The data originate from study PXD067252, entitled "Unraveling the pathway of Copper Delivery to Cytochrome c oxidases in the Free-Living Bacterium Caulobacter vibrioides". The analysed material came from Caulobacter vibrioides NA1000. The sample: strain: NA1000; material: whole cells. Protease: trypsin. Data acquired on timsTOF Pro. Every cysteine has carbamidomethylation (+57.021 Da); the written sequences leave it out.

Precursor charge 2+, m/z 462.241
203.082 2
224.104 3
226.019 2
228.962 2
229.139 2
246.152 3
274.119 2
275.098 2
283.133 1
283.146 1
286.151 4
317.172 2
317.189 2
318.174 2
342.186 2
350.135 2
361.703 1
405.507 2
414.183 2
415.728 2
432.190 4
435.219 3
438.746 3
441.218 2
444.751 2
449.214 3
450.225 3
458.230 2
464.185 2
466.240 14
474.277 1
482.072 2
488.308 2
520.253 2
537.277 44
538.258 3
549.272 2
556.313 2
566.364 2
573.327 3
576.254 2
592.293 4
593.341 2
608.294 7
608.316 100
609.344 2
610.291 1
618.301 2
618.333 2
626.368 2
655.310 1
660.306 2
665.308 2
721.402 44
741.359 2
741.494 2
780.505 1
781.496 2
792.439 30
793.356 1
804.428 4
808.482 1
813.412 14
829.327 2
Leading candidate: MAIAAYQR, probability 99%
Chemical formula: C40H66N12O11S | Bond coverage: 5 of 7 | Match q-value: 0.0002 | Source protein: Localization factor PodJL (podJ, B8GXA0) | Protein positions: 944-951 | Taxon: Caulobacter vibrioides | Measured neutral mass: 922.467 Da | Residues the ladder does not order: Y6-R8
What each peak is: 608.32 [y5+] | 537.28 [y4+] | 721.40 [y6+] | 792.44 [y7+] | 466.24 [y3+] | 286.15 [y2-NH3+] | 449.21 [y3-NH3+] | 520.25 [y4-NH3+] | 203.08 [b2+]